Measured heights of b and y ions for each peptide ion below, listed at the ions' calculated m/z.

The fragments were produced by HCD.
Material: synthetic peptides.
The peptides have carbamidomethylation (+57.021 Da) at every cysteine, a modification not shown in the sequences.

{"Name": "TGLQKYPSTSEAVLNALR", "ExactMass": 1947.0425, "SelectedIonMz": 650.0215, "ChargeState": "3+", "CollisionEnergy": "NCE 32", "peak_mz": [159.08, 175.12, 272.16, 288.20, 293.69, 359.24, 394.72, 400.22, 438.23, 473.28, 488.76, 528.31, 532.27, 586.37, 596.80, 632.31, 685.44, 691.38, 710.88, 756.47, 774.92, 788.43, 875.46, 885.52, 972.55, 976.51, 1063.54, 1073.59, 1160.63, 1192.58, 1257.68, 1263.62, 1420.74], "height": [0.10, 0.25, 0.12, 0.06, 0.01, 0.10, 0.02, 0.12, 0.02, 0.54, 0.01, 0.07, 0.04, 1.00, 0.09, 0.10, 0.55, 0.27, 0.03, 0.57, 0.03, 0.03, 0.08, 0.20, 0.17, 0.07, 0.04, 0.06, 0.03, 0.03, 0.07, 0.06, 0.02], "assignment": ["b2+", "y1+", "b3+", "y2+", "y5++", "y3+", "b7++", "b4+", "b8++", "y4+", "b9++", "b5+", "b10++", "y5+", "b11++", "b12++", "y6+", "b6+", "y13++", "y7+", "y14++", "b7+", "b8+", "y8+", "y9+", "b9+", "b10+", "y10+", "y11+", "b11+", "y12+", "b12+", "y13+"]}

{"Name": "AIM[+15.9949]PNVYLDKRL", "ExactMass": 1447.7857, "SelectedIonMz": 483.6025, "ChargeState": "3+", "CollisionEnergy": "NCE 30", "peak_mz": [185.13, 322.71, 332.16, 404.24, 416.30, 453.77, 510.80, 531.32, 559.32, 632.84, 644.41, 807.47, 906.54, 1020.58, 1117.64], "height": [0.42, 0.04, 0.14, 0.08, 0.50, 0.05, 0.11, 0.16, 1.00, 0.56, 0.18, 0.34, 0.10, 0.13, 0.04], "assignment": ["b2+", "y5++", "b3+", "y6++", "y3+", "y7++", "y8++", "y4+", "y9++", "y10++", "y5+", "y6+", "y7+", "y8+", "y9+"]}

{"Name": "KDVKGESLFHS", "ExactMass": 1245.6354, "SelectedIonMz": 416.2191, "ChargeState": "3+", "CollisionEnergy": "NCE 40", "peak_mz": [106.05, 243.11, 244.13, 343.20, 390.18, 452.73, 471.29, 502.26, 503.26, 590.29, 776.36, 857.47, 904.45], "height": [0.27, 1.00, 0.11, 0.23, 0.30, 0.09, 0.05, 0.02, 0.09, 0.11, 0.18, 0.07, 0.05], "assignment": ["y1+", "y2+", "b2+", "b3+", "y3+", "y8++", "b4+", "y9++", "y4+", "y5+", "y7+", "b8+", "y8+"]}

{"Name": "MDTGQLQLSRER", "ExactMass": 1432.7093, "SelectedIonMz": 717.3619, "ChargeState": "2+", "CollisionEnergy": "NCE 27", "peak_mz": [175.12, 247.07, 533.20, 543.80, 594.33, 646.29, 1259.60], "height": [0.07, 0.02, 0.01, 0.02, 1.00, 0.01, 0.04], "assignment": ["y1+", "b2+", "b5+", "y9++", "y10++", "b6+", "b11+"]}

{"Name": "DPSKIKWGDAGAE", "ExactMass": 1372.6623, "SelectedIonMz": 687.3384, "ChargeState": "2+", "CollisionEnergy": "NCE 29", "peak_mz": [148.06, 213.09, 219.10, 276.12, 300.12, 347.16, 428.21, 456.75, 514.26, 519.20, 537.78, 541.30, 549.78, 578.29, 581.30, 613.81, 629.82, 669.39, 705.28, 833.38, 855.47, 912.49, 946.46, 1027.52, 1074.56, 1098.56, 1155.58, 1161.59, 1226.62], "height": [0.20, 0.14, 0.13, 0.06, 0.11, 0.07, 0.13, 0.02, 0.04, 0.04, 0.07, 0.17, 0.06, 0.09, 0.11, 0.15, 1.00, 0.04, 0.13, 0.17, 0.06, 0.05, 0.25, 0.05, 0.07, 0.04, 0.03, 0.09, 0.03], "assignment": ["y1+", "b2+", "y2+", "y3+", "b3+", "y4+", "b4+", "b8++", "b9++", "y6+", "y10++", "b5+", "b10++", "b11++", "y11++", "b12++", "y12++", "b6+", "y7+", "y8+", "b7+", "b8+", "y9+", "b9+", "y10+", "b10+", "b11+", "y11+", "b12+"]}

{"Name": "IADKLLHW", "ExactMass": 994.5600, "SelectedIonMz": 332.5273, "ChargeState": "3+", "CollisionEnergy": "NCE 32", "peak_mz": [185.13, 205.10, 342.16, 348.71, 406.23, 428.25, 441.75, 455.24, 541.33, 568.32, 696.42, 811.45], "height": [0.02, 0.27, 1.00, 0.12, 0.09, 0.24, 0.03, 0.22, 0.12, 0.25, 0.11, 0.06], "assignment": ["b2+", "y1+", "y2+", "y5++", "y6++", "b4+", "y7++", "y3+", "b5+", "y4+", "y5+", "y6+"]}

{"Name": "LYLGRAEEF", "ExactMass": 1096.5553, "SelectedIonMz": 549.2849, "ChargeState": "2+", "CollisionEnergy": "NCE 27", "peak_mz": [166.09, 277.15, 295.13, 390.24, 411.21, 466.75, 492.74, 603.36, 651.31, 708.33, 803.44, 821.42, 932.48, 984.48], "height": [0.11, 0.34, 0.01, 0.02, 0.04, 0.02, 0.03, 0.01, 0.01, 0.33, 0.10, 1.00, 0.13, 0.19], "assignment": ["y1+", "b2+", "y2+", "b3+", "y7++", "b8++", "y8++", "b5+", "y5+", "y6+", "b7+", "y7+", "b8+", "y8+"]}

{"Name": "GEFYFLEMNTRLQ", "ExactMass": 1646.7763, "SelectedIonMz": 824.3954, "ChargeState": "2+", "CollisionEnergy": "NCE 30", "peak_mz": [147.08, 187.07, 260.16, 334.14, 416.26, 497.20, 517.31, 631.35, 644.27, 757.36, 762.39, 886.40, 891.44, 1004.52, 1151.59, 1314.65, 1388.63, 1461.72, 1501.71], "height": [0.11, 0.24, 0.11, 0.65, 0.12, 0.14, 0.16, 0.34, 0.09, 0.04, 0.68, 0.03, 1.00, 0.97, 0.79, 0.22, 0.08, 0.03, 0.02], "assignment": ["y1+", "b2+", "y2+", "b3+", "y3+", "b4+", "y4+", "y5+", "b5+", "b6+", "y6+", "b7+", "y7+", "y8+", "y9+", "y10+", "b11+", "y11+", "b12+"]}

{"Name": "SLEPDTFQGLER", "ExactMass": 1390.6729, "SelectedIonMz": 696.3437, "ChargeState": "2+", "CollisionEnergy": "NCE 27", "peak_mz": [175.12, 201.12, 304.16, 330.17, 417.25, 474.27, 531.76, 596.29, 602.33, 749.39, 850.44, 965.47, 1062.52, 1191.56], "height": [0.03, 0.52, 0.05, 0.15, 0.01, 0.16, 1.00, 0.05, 0.13, 0.09, 0.09, 0.06, 0.61, 0.06], "assignment": ["y1+", "b2+", "y2+", "b3+", "y3+", "y4+", "y9++", "y10++", "y5+", "y6+", "y7+", "y8+", "y9+", "y10+"]}

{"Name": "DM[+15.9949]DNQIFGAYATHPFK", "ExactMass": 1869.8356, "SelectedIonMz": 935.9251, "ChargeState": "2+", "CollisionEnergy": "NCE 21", "peak_mz": [147.11, 263.07, 294.18, 378.10, 391.23, 492.14, 528.29, 620.20, 629.34, 690.36, 700.38, 733.28, 747.38, 804.89, 862.87, 878.41, 880.35, 934.48, 991.50, 1008.41, 1138.57, 1171.47, 1242.51, 1251.65, 1343.56, 1379.71, 1480.62, 1493.75, 1608.78], "height": [0.03, 0.10, 0.03, 0.06, 0.59, 0.13, 0.14, 0.45, 0.14, 0.03, 0.25, 0.46, 0.22, 0.17, 0.04, 0.25, 0.19, 0.13, 0.68, 0.13, 1.00, 0.07, 0.04, 0.33, 0.04, 0.09, 0.16, 0.03, 0.04], "assignment": ["y1+", "b2+", "y2+", "b3+", "y3+", "b4+", "y4+", "b5+", "y5+", "y12++", "y6+", "b6+", "y13++", "y14++", "b15++", "y15++", "b7+", "y8+", "y9+", "b9+", "y10+", "b10+", "b11+", "y11+", "b12+", "y12+", "b13+", "y13+", "y14+"]}

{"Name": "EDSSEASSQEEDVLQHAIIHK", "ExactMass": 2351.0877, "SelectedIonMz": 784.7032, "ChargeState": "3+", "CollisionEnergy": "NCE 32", "peak_mz": [147.11, 245.08, 284.17, 332.11, 397.26, 419.14, 510.34, 529.83, 548.18, 581.38, 587.34, 651.86, 716.38, 718.44, 780.41, 823.93, 846.49, 867.44, 902.96, 959.58, 967.48, 1011.00, 1054.52, 1058.65, 1112.03, 1173.67, 1302.72, 1431.76], "height": [0.11, 0.27, 0.44, 0.08, 0.23, 0.03, 0.16, 0.02, 0.03, 0.21, 0.03, 0.09, 0.21, 0.33, 0.13, 0.51, 0.21, 1.00, 0.89, 0.26, 0.24, 0.26, 0.25, 0.13, 0.03, 0.16, 0.17, 0.11], "assignment": ["y1+", "b2+", "y2+", "b3+", "y3+", "b4+", "y4+", "y9++", "b5+", "y5+", "y10++", "y11++", "y12++", "y6+", "y13++", "y14++", "y7+", "y15++", "y16++", "y8+", "y17++", "y18++", "y19++", "y9+", "y20++", "y10+", "y11+", "y12+"]}